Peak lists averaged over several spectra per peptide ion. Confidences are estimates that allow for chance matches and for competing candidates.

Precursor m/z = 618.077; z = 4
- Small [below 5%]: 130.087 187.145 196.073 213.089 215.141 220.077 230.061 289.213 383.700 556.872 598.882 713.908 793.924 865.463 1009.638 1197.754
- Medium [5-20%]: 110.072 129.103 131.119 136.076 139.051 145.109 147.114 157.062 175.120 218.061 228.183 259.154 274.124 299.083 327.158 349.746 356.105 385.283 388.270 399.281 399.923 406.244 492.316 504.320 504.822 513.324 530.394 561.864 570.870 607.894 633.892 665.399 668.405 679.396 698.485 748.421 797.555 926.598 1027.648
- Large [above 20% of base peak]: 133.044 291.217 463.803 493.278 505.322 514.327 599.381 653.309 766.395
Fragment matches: y1 = 291.217, y2 = 406.244, y3 = 493.278, y4 = 653.309, y4 2+ = 327.158, y5 = 766.395, y5 2+ = 383.700, y6 = 865.463, b2 = 530.394, b4 = 698.485, b4 2+ = 349.746, b5 = 797.555, b5 2+ = 399.281, b6 = 926.598, b6 2+ = 463.803, b7 = 1027.648, b7 2+ = 514.327, b8 2+ = 570.870, b9 = 1197.754, b9 2+ = 599.381, b10 2+ = 679.396, b7-H2O = 1009.638, b7-H2O 2+ = 505.322, b8-H2O 2+ = 561.864, b12-H2O 2+ = 793.924, internal TL-CO = 187.145, internal TL = 215.141, internal GC[+57.0215] = 218.061, internal IC[+57.0215] = 274.124, C(cam) immonium = 133.044, whole tag = 145.109
Candidates, best first:
1. [+144.1021]-K[+144.1021]LPAVETLGC[+57.0215]C[+57.0215]SVIC[+57.0215]SDK[+144.1021] 0.99
Modifications: an iTRAQ 4-plex tag on the N-terminus, an iTRAQ 4-plex tag on K1, carbamidomethylation on C10, carbamidomethylation on C11, carbamidomethylation on C15 and an iTRAQ 4-plex tag on K18; Elemental formula: C96[13C]9H181N26[15N]3O32S3; Theoretical neutral mass: 2468.2803 Da; Matched intensity: 77%; Cleavages seen: 14 of 17; Residues the ladder does not order: K1-L2, P3-A4, C11-S12

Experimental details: Sample origin: Plasmodium falciparum. Ion dissociation was performed by HCD.